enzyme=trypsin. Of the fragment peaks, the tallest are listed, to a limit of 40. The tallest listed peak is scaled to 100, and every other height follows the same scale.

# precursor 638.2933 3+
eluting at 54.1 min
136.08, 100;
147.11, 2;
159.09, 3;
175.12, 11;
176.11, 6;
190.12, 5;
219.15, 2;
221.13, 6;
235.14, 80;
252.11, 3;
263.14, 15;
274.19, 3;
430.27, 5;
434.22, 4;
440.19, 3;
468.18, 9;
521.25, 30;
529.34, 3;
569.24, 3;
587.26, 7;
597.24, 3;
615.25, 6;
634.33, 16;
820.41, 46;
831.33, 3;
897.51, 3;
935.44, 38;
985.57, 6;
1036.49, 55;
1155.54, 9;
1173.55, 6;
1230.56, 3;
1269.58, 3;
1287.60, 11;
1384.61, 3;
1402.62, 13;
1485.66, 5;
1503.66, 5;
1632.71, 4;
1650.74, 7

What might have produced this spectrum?
- YVFTDGGHTDWISC(cam)VR - secure

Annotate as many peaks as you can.
Y immonium = 136.08 | W immonium = 159.09 | y1 = 175.12 | a2 = 235.14 | int GGH = 252.11 | b2 = 263.14 | y2 = 274.19 | y3 = 434.22 | y4 = 521.25 | y5 = 634.33 | y6 = 820.41 | y7 = 935.44 | y8 = 1036.49 | y9-H2O = 1155.54 | y9 = 1173.55 | y10 = 1230.56 | y11-H2O = 1269.58 | y11 = 1287.60 | y12-H2O = 1384.61 | y12 = 1402.62 | y13-H2O = 1485.66 | y13 = 1503.66 | y14-H2O = 1632.71 | y14 = 1650.74
Probably co-isolated: VKLPTVSGDVDAGLDVGGKVDVPSVK (4+), giving y1 = 147.11 | y4 = 430.27 | y5 = 529.34 | b9 = 897.51 | y10 = 985.57